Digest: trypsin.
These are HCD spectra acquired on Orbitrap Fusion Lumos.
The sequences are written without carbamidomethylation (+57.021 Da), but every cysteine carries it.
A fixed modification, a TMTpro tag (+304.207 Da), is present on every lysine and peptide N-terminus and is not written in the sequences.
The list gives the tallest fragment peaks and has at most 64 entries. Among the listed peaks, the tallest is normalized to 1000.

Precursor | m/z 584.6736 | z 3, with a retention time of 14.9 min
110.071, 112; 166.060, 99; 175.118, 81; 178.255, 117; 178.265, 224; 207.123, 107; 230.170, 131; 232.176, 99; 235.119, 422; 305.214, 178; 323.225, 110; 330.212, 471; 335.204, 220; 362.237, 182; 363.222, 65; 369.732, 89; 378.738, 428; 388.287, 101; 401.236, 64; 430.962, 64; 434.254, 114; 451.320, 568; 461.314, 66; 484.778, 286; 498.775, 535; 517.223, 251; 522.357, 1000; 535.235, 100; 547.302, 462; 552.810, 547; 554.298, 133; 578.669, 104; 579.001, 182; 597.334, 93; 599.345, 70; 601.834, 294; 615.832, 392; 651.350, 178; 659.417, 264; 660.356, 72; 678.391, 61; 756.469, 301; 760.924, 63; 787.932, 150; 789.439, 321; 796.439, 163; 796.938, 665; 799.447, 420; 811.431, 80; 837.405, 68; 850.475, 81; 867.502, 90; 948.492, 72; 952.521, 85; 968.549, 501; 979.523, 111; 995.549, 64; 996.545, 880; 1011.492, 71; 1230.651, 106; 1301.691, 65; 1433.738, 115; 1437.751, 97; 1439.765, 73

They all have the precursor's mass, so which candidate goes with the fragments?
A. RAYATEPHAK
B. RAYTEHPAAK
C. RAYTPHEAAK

Candidate A: RAYATEPHAK. Compare the matched b and y ions: 16 for A, 7 for B and 7 for C.

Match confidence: firm, 99%
Annotated peaks: 451.320: y1 +K; 522.357: y2 +A; 659.417: y3 +H; 330.212: y3(2+); 756.469: y4 +P; 378.738: y4(2+); 461.314: b1 +R; 867.502: b5; 434.254: b5(2+); 996.545: b6 +E; 498.775: b6(2+); 547.302: b7(2+) +P; 1230.651: b8 +H; 615.832: b8(2+); 1301.691: b9 +A; 651.350: b9(2+); 968.549: y6-18; 484.778: y6-18(2+); 601.834: y8-18(2+); 678.391: b3-17; 850.475: b5-17; 979.523: b6-17; 578.669: precursor-18(3+); 579.001: precursor-17(3+); 207.123: internal PH-28; 235.119: internal PH; 110.071: H immonium; 305.214: whole tag